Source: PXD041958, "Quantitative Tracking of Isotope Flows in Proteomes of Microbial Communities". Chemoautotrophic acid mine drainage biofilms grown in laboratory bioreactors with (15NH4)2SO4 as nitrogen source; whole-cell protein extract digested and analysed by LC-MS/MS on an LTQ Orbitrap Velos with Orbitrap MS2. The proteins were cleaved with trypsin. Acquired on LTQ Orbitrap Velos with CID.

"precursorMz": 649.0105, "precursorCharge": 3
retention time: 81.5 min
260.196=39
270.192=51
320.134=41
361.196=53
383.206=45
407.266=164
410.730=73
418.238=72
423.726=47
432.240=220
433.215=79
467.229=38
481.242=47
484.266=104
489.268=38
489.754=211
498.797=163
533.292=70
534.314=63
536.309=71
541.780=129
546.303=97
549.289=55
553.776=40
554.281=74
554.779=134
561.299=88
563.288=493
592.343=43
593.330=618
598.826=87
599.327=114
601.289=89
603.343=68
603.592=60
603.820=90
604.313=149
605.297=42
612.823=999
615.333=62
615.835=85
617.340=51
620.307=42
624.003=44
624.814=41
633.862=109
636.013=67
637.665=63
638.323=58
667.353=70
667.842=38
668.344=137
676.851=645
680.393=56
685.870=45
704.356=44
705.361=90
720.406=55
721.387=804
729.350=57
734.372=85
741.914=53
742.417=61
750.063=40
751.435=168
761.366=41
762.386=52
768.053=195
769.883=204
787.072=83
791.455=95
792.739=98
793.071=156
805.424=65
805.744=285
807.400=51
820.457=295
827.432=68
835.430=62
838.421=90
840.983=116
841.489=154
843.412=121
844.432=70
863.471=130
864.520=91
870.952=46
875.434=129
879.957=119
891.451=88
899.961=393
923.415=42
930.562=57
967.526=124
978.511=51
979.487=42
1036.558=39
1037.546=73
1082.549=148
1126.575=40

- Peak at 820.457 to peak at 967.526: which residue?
  The gap equals 147.069 and corresponds to phenylalanine (F), which has a residue mass of 147.068.

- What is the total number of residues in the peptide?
  The peptide has 17 residues.

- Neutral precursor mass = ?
  1944.010 Da, the result of (m/z minus 1.00728) times 3.

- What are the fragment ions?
  y2 +LK at 260.196, y3 +F at 407.266, y4 +Q[Deamidated] at 536.309, y5 +G at 593.330, y6 +Q at 721.387, y6 2+ at 361.196, y7 +V at 820.457, y7 2+ at 410.730, y8 +F at 967.526, y8 2+ at 484.266, y9 +D at 1082.549, y9 2+ at 541.780, y12 2+ +GPV at 668.344, y15 2+ +PEN at 838.421, b2 +LR at 270.192, b6 at 667.353, b8 +PV at 863.471, b8 2+ at 432.240, b9 2+ +D at 489.754, b10 2+ +F at 563.288, b11 2+ +V at 612.823, b12 2+ +Q at 676.851, b13 2+ +G at 705.361, b14 2+ +Q[Deamidated] at 769.883, b15 2+ +F at 843.412, b16 2+ +L at 899.961, y6-NH3 at 704.356, b8-NH3 2+ at 423.726, b9-NH3 2+ at 481.242, b10-H2O 2+ at 554.281, b10-NH3 2+ at 554.779, b11-H2O 2+ at 603.820, b11-NH3 2+ at 604.313, b12-H2O 2+ at 667.842, b14-NH3 2+ at 761.366, b16-NH3 2+ at 891.451, int(RPE) at 383.206

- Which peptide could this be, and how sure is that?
  LRPENGPVDFVQGQ[Deamidated]FLK - 0.99

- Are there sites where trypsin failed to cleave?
  Zero.

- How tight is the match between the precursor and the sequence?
  The calculated m/z comes out at 649.0108, for an error of -0.4 ppm.

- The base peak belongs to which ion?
  m/z 612.823 is due to b11 2+, that is, the first 11 residues (LRPENGPVDFV), charge 2+.

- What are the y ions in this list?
  y2, y3, y4, y5, y6, y7, y8, y9, y12 and y15.